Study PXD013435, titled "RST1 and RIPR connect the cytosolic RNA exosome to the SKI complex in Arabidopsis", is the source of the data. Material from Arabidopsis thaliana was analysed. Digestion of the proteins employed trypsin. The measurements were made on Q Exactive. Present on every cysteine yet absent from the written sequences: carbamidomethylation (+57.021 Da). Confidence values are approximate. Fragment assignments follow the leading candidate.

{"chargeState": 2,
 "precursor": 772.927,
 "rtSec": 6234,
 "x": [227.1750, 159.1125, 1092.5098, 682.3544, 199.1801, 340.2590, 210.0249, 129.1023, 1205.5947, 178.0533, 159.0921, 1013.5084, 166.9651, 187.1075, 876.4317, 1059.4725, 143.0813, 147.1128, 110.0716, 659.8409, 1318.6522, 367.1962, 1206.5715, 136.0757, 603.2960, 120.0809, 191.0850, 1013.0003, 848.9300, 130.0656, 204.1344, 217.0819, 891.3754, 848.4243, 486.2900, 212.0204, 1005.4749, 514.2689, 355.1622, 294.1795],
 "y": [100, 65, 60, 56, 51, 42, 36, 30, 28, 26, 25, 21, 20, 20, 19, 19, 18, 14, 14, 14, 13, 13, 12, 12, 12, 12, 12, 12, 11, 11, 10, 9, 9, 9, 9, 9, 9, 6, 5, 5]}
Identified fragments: y1 +K at 147.1128, y2 +G at 204.1344, y3 +Y at 367.1962, y4 +F at 514.2689, y6 +PA at 682.3544, y8 +GH at 876.4317, y9 +E at 1005.4749, y10 +S at 1092.5098, y11 +I at 1205.5947, y11++ at 603.2960, y12++ +L at 659.8409, b2 +LL at 227.1750, b3 +L at 340.2590, y1-H2O at 129.1023, y2-NH3 at 187.1075, a2 at 199.1801, internal SE at 217.0819, imm H at 110.0716, imm F at 120.0809, imm Y at 136.0757
Assignment: LLLISEGHPAFYGK, 0.99
Modifications: none
Calculated monoisotopic mass: 1543.8399 Da
Explained intensity: 60%
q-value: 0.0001
Order not fixed by the main ion series: G7-H8, P9-A10